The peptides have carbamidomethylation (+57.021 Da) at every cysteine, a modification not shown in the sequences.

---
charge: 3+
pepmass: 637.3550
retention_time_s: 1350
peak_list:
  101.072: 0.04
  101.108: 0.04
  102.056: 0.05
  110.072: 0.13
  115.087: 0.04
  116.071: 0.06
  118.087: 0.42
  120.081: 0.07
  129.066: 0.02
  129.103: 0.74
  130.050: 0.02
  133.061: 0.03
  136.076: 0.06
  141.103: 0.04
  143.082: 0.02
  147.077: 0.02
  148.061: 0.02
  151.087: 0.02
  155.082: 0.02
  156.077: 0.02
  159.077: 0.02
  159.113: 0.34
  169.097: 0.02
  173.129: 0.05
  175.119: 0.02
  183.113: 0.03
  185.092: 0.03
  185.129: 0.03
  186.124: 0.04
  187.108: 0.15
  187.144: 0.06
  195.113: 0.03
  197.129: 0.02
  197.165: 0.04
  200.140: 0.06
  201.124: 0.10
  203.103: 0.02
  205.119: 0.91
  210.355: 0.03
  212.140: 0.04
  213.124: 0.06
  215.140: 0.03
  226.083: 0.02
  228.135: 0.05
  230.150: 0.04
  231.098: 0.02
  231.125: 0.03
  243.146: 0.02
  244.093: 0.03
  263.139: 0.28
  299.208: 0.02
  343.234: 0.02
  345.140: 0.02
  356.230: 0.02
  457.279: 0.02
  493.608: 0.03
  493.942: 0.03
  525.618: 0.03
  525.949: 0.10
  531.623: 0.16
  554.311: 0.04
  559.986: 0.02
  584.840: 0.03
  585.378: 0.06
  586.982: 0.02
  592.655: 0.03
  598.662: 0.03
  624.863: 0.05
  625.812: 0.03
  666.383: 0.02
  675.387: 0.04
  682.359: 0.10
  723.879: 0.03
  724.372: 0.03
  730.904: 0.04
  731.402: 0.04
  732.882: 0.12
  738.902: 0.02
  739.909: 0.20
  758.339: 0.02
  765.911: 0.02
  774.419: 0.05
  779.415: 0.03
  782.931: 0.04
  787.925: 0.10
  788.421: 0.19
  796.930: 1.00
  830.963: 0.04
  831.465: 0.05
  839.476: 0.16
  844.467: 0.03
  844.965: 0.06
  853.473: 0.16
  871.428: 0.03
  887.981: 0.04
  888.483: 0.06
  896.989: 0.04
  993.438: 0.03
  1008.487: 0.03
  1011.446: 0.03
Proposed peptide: KTLGGKHIRQETENISV (0.99)
Elemental formula: C81H140N26O27 | Precursor error: +2.6 ppm | Backbone bonds with an ion: 10 of 16 | Measured neutral mass: 1909.043 Da | Order not fixed by the main ion series: K1-T2, H7-E11
Fragment matches:
mz,ion
101.072,Imm-Q
101.108,a1
102.056,Imm-E
110.072,Imm-H
118.087,y1
173.129,internal-IS-CO
183.113,internal-IS-H2O
186.124,internal-GK
187.108,y2-H2O
187.144,internal-TL-CO
197.129,internal-TL-H2O
200.140,internal-NI-CO
201.124,internal-IS
203.103,internal-ET-CO
205.119,y2
212.140,b2-H2O
213.124,b2-NH3
215.140,internal-TL
226.083,internal-EN-H2O
228.135,internal-NI
230.150,b2
231.098,internal-ET
243.146,internal-GGK
244.093,internal-EN
343.234,b3
345.140,internal-TEN
356.230,internal-LGGK
457.279,b5
585.378,b6
624.863,b11 2+
666.383,b12-H2O 2+
675.387,b12 2+
730.904,b13-H2O 2+
731.402,b13-NH3 2+
739.909,b13 2+
787.925,b14-H2O 2+
788.421,b14-NH3 2+
796.930,b14 2+
844.467,b15-H2O 2+
844.965,b15-NH3 2+
853.473,b15 2+
887.981,b16-H2O 2+
888.483,b16-NH3 2+
896.989,b16 2+

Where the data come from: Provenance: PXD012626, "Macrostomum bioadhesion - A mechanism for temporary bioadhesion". Derived from Macrostomum lignano. Experimental condition: strain: DV1; material: tail tissue; extract: deglycosylated. Peptides were produced with Lys-N as the protease. Instrument: Q Exactive (fragmentation by HCD).